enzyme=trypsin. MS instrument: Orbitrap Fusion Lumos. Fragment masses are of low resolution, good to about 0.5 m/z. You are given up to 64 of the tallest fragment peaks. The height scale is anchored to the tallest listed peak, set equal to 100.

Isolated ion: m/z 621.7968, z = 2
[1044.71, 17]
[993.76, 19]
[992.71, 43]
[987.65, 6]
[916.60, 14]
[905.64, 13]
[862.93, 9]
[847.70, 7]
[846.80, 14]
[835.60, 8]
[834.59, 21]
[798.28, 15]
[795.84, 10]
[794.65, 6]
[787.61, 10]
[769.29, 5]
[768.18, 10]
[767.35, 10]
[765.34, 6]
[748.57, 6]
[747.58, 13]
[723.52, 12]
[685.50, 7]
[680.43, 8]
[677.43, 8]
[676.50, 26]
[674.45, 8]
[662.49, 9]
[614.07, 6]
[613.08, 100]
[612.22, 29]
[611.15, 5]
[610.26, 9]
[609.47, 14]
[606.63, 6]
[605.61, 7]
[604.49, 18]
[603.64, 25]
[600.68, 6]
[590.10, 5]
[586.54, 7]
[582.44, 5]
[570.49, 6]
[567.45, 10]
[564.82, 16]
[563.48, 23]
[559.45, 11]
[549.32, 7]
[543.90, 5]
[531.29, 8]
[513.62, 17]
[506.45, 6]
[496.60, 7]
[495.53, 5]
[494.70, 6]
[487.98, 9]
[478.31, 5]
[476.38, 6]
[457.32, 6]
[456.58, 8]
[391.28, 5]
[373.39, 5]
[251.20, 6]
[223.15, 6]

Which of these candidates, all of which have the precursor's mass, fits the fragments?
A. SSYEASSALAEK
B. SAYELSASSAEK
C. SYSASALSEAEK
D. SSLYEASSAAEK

Option C.

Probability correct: 99%
Assignments: 476.38 = y4; 563.48 = y5; 676.50 = y6; 747.58 = y7; 834.59 = y8; 905.64 = y9; 992.71 = y10; 251.20 = b2; 567.45 = b6; 680.43 = b7; 391.28 = b4-H2O; 478.31 = b5-H2O; 549.32 = b6-H2O; 662.49 = b7-H2O; 613.08 = p-H2O++; 677.43 = y6 isotope; 748.57 = y7 isotope; 835.60 = y8 isotope; 993.76 = y10 isotope